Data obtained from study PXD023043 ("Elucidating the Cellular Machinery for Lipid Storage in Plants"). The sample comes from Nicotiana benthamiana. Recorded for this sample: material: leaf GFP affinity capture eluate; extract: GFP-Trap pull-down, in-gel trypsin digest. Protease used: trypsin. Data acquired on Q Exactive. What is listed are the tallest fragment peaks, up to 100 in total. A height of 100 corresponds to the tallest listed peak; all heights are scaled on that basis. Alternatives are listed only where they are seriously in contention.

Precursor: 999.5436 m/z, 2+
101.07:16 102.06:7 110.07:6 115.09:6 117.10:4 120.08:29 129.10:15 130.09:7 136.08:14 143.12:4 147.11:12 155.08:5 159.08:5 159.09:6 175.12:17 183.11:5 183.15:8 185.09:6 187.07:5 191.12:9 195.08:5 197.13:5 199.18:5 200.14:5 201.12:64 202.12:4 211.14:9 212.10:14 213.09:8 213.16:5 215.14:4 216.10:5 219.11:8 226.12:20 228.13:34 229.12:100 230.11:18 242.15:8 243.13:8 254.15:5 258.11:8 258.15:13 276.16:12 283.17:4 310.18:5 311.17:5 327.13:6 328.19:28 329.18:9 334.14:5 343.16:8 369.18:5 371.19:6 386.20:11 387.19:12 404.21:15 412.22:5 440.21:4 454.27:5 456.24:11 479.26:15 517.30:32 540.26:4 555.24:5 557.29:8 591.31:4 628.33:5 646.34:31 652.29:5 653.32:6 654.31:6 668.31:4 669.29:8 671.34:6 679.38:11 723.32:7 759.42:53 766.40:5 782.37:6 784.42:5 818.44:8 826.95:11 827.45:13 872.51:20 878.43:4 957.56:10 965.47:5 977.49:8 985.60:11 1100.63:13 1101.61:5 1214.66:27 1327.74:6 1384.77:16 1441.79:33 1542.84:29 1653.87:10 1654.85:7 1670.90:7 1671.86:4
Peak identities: y1 +K (147.11), y2 +E (276.16), y3 +Q (404.21), y4 +L (517.30), y5 +E (646.34), y6 +L (759.42), y7 +I (872.51), y8 +L (985.60), y9 +D (1100.63), y10 +N (1214.66), y11 +L (1327.74), y12 +G (1384.77), y13 +G (1441.79), y14 +T (1542.84), y15 +Q (1670.90), b2 +DL (229.12), b3 +V (328.19), b4 +Q (456.24), b5 +T (557.29), b7 +GG (671.34), b8 +L (784.42), y1-H2O (129.10), y1-NH3 (130.09), y2-H2O (258.15), y3-H2O (386.20), y3-NH3 (387.19), y5-H2O (628.33), y15-NH3 (1653.87), y15-H2O++ (826.95), b3-H2O (310.18), b5-NH3 (540.26), b7-H2O (653.32), b7-NH3 (654.31), b8-H2O (766.40), a2 (201.12), int TG (159.08), int VQ-CO (200.14), int QT-H2O (212.10), int LV (213.16), int LE-CO (215.14), int TGG (216.10), int VQ (228.13), int QT (230.11), int LQ (242.15), int LE (243.13), int QE (258.11), int VQT-H2O (311.17), int VQT (329.18), int LND (343.16), int ELQ (371.19), immonium Q (101.07), immonium E (102.06), y15-H2O++ isotope (827.45)
Suggested sequence: DLVQTGGLNDLILELQEK, confident
Formula: C87H148N22O31; Theoretical neutral mass: 1997.0681 Da; Intensity explained: 71%; Backbone bonds with an ion: 16 of 17; Precursor neutral mass: 1997.073 Da; Order taken from the database: D1-L2